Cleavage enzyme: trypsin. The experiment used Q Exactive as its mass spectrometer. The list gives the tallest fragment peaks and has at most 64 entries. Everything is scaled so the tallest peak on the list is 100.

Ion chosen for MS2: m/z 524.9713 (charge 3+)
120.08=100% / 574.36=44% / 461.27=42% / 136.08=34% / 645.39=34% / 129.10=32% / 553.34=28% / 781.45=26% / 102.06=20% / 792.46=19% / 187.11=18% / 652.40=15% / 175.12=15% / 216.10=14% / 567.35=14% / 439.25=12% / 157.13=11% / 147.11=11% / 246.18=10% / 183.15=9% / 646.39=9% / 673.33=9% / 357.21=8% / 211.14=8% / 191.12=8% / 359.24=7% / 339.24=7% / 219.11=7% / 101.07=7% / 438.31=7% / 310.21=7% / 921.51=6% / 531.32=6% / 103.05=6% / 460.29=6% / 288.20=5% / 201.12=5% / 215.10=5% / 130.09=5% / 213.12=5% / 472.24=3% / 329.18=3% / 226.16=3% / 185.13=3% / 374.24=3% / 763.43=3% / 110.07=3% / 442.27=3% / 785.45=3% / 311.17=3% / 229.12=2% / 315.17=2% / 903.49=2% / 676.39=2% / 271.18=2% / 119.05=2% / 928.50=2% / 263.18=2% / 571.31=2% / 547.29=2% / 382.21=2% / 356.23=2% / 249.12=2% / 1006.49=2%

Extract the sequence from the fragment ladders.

The neutral mass is 1571.892 Da for the 3+ precursor at m/z 524.9713.

The y ions, taken from the C-terminus, build up from water plus a proton (19.018):
y1 147.11: +128.09 = K
y2 246.18: +99.07 = V
y3 374.24: +128.06 = Q
y4 461.27: +87.03 = S
y5 574.36: +113.09 = L/I
y6 645.39: +71.03 = A
y7 792.46: +147.07 = F
y8 921.51: +129.05 = E
Difference between MH+ and the last y ion: 651.39 = a gap, left open

The b-ion series, read from the N-terminus, with a start of 1.007 (one proton):
b2 215.10: +214.09 = a gap that may be D + V (this step gives no order)
b 553.34: +338.24 = a gap, left open
b 652.40: +99.06 = V
b 781.45: +129.05 = E

From these steps alone: [214.09][338.24]VEFALSQVK. Leu and Ile weigh the same, so both are written L.

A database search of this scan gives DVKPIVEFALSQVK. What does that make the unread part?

The gap of 214.09 is DV, calculated 214.095.
The gap of 338.24 is KPI, calculated 338.232.
Calculated mass 1571.892 Da; observed 1571.892 Da.

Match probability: 99%
Fragment assignments: 101.07: Q immonium, 102.06: E immonium, 120.08: F immonium, 129.10: y1-H2O, 130.09: y1-NH3, 147.11: y1, 157.13: internal-AL-CO, 183.15: internal-PI-CO, 185.13: internal-AL, 187.11: a2, 191.12: internal-FA-CO, 201.12: internal-LS, 211.14: internal-PI, 215.10: b2, 216.10: internal-SQ, 219.11: internal-FA, 226.16: internal-KP, 229.12: internal-VE, 246.18: y2, 310.21: internal-PIV, 311.17: internal-LSQ-H2O, 315.17: internal-SQV, 329.18: internal-LSQ, 339.24: internal-KPI, 356.23: y3-H2O, 357.21: y3-NH3, 374.24: y3, 438.31: internal-VKPI, 461.27: y4, 553.34: b5, 574.36: y5, 645.39: y6, 652.40: b6, 763.43: b7-H2O, 781.45: b7, 792.46: y7, 921.51: y8